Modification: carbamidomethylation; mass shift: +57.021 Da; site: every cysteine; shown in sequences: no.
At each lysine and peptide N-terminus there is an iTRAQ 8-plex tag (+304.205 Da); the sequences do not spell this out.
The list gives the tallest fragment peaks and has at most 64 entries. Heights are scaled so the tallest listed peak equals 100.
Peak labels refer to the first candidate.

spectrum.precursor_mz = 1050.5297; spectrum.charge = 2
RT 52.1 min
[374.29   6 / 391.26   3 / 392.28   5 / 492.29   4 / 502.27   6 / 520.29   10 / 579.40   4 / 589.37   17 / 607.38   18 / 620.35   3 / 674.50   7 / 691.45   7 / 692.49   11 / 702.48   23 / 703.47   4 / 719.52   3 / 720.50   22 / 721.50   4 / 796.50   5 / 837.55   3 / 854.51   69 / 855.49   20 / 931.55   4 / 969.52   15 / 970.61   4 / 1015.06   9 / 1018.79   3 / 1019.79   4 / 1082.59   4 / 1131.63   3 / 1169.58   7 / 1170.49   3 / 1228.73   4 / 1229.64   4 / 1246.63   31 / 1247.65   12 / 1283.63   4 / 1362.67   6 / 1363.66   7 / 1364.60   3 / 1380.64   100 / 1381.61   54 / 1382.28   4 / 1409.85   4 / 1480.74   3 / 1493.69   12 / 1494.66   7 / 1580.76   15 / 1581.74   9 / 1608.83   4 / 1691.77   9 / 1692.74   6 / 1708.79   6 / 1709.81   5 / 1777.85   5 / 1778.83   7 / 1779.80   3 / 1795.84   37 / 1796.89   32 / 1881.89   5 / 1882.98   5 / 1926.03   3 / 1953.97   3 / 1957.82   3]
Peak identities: 391.26 y3+ | 620.35 y5+ | 691.45 y6+ | 854.51 y7+ | 969.52 y8+ | 1082.59 y9+ | 1169.58 y10+ | 1283.63 y11+ | 1380.64 y12+ | 1493.69 y13+ | 1580.76 y14+ | 1708.79 y15+ | 392.28 b1+ | 520.29 b2+ | 607.38 b3+ | 720.50 b4+ | 931.55 b6+ | 1131.63 b8+ | 1246.63 b9+ | 1409.85 b10+ | 1480.74 b11+ | 1608.83 b12+ | 1926.03 b15+ | 374.29 y3-NH3+ | 1362.67 y12-H2O+ | 1363.66 y12-NH3+ | 502.27 b2-H2O+ | 589.37 b3-H2O+ | 702.48 b4-H2O+ | 1228.73 b9-H2O+ | 1229.64 b9-NH3+ | 1778.83 b14-H2O+ | 579.40 a3+ | 692.49 a4+ | 1691.77 y15-NH3+ or b13-H2O+ | 721.50 b4+ iso1 | 855.49 y7+ iso1 | 970.61 y8+ iso1 | 1170.49 y10+ iso1 | 1247.65 b9+ iso1 | 1364.60 y12-NH3+ iso1 | 1381.61 y12+ iso1 | 1494.66 y13+ iso1 | 1581.74 y14+ iso1
Ranked matches:
- SQSLPNSLDYAQTSER [near certain]
PTMs: only the fixed ones | Molecular formula: C81[13C]7H142N25[15N]O33 | Theoretical neutral mass: 2099.0438 Da | Precursor mass error: +0.5 ppm | Intensity explained: 80% | Cleavages seen: 14 of 15 | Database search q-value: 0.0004 | Source protein: Regulator of microtubule dynamics protein 3 (Rmdn3, Q66H15) | Residues: 44-59 | Precursor neutral mass: 2099.045 Da

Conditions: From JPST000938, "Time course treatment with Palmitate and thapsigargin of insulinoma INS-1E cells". The sample originates from Rattus rattus. Sample conditions: material: INS-1E insulinoma cells; strain: INS-1E. The peptides result from digestion with trypsin. Spectra were recorded on LTQ Orbitrap Velos using CID fragmentation. Fragment masses are of low resolution, good to about 0.5 m/z.